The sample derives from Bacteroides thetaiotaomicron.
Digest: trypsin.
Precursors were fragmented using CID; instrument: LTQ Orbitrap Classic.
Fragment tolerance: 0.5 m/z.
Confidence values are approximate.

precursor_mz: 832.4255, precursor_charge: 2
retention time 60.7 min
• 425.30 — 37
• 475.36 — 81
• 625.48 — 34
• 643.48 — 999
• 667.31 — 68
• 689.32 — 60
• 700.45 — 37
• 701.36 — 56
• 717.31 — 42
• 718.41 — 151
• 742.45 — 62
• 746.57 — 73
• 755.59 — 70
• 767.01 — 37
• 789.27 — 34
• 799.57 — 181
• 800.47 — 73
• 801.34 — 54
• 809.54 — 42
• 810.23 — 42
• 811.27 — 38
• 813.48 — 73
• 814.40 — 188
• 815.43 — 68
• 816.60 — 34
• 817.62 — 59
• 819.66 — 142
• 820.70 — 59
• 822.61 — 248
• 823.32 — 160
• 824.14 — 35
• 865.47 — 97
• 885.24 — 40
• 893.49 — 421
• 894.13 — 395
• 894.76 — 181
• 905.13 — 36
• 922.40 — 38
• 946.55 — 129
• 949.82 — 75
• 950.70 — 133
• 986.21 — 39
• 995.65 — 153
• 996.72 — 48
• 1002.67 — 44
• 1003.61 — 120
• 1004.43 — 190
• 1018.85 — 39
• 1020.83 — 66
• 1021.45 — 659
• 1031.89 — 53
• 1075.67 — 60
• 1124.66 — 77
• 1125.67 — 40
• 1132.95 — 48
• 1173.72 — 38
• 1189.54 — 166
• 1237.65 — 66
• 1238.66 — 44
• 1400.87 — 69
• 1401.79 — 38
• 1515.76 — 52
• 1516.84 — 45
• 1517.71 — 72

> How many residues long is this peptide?
15 residues.

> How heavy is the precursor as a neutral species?
That works out to 1662.836 Da: (m/z − 1.00728) × 2.

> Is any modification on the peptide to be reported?
Yes, the following: oxidation on M3.

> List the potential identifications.
DLM[Oxidation]VNEFGVPASQLK (confidence 0.99)

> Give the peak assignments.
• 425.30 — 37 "unassigned"
• 475.36 — 81 "y4 or b4"
• 625.48 — 34 "y6-H2O"
• 643.48 — 999 "y6"
• 667.31 — 68 "unassigned"
• 689.32 — 60 "unassigned"
• 700.45 — 37 "b6-H2O"
• 701.36 — 56 "b6-NH3"
• 717.31 — 42 "unassigned"
• 718.41 — 151 "b6"
• 742.45 — 62 "y7"
• 746.57 — 73 "unassigned"
• 755.59 — 70 "unassigned"
• 767.01 — 37 "unassigned"
• 789.27 — 34 "unassigned"
• 799.57 — 181 "y8"
• 800.47 — 73 "y8 M+1"
• 801.34 — 54 "unassigned"
• 809.54 — 42 "unassigned"
• 810.23 — 42 "unassigned"
• 811.27 — 38 "unassigned"
• 813.48 — 73 "unassigned"
• 814.40 — 188 "unassigned"
• 815.43 — 68 "unassigned"
• 816.60 — 34 "unassigned"
• 817.62 — 59 "unassigned"
• 819.66 — 142 "unassigned"
• 820.70 — 59 "unassigned"
• 822.61 — 248 "unassigned"
• 823.32 — 160 "precursor-H2O²⁺"
• 824.14 — 35 "unassigned"
• 865.47 — 97 "b7"
• 885.24 — 40 "unassigned"
• 893.49 — 421 "unassigned"
• 894.13 — 395 "unassigned"
• 894.76 — 181 "unassigned"
• 905.13 — 36 "unassigned"
• 922.40 — 38 "b8"
• 946.55 — 129 "y9"
• 949.82 — 75 "unassigned"
• 950.70 — 133 "unassigned"
• 986.21 — 39 "unassigned"
• 995.65 — 153 "unassigned"
• 996.72 — 48 "unassigned"
• 1002.67 — 44 "unassigned"
• 1003.61 — 120 "b9-H2O"
• 1004.43 — 190 "b9-NH3"
• 1018.85 — 39 "unassigned"
• 1020.83 — 66 "unassigned"
• 1021.45 — 659 "b9"
• 1031.89 — 53 "unassigned"
• 1075.67 — 60 "y10"
• 1124.66 — 77 "unassigned"
• 1125.67 — 40 "unassigned"
• 1132.95 — 48 "unassigned"
• 1173.72 — 38 "unassigned"
• 1189.54 — 166 "b11"
• 1237.65 — 66 "unassigned"
• 1238.66 — 44 "unassigned"
• 1400.87 — 69 "unassigned"
• 1401.79 — 38 "unassigned"
• 1515.76 — 52 "unassigned"
• 1516.84 — 45 "unassigned"
• 1517.71 — 72 "b14"

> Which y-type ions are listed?
y6, y7, y8, y9 and y10.

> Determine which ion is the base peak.
The identity of the m/z 643.48 peak is y6: the last 6 residues (PASQLK), charge 1+.